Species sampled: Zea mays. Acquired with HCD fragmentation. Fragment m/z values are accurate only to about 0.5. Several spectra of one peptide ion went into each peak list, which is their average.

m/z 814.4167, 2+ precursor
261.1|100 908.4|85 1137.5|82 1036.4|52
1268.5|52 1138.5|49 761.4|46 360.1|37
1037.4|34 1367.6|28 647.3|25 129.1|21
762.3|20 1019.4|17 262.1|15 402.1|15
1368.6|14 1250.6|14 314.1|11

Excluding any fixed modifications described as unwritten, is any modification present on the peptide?
No modifications to list.

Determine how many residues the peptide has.
Length: 14 residues.

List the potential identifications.
IFVMTQFNSASLNR
Confidence: near certain, 99%

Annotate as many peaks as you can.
{"261.1": "b2", "360.1": "b3", "402.1": "y3", "647.3": "y6", "761.4": "y7", "762.3": "y7 isotope", "908.4": "y8", "1019.4": "y9-NH3", "1036.4": "y9", "1037.4": "y9 isotope", "1137.5": "y10", "1138.5": "y10 isotope", "1250.6": "y11-H2O", "1268.5": "y11", "1367.6": "y12", "1368.6": "y12 isotope"}

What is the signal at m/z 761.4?
The annotation at m/z 761.4 is y7, which stands for the last 7 residues (NSASLNR), charge 1+.

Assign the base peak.
At m/z 261.1: b2, corresponding to the first 2 residues (IF), charge 1+.

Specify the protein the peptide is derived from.
Glucose-1-phosphate adenylyltransferase large subunit 2, chloroplastic/amyloplastic (AGP2, P55234), residues 136 to 149.

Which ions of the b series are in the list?
b2 and b3.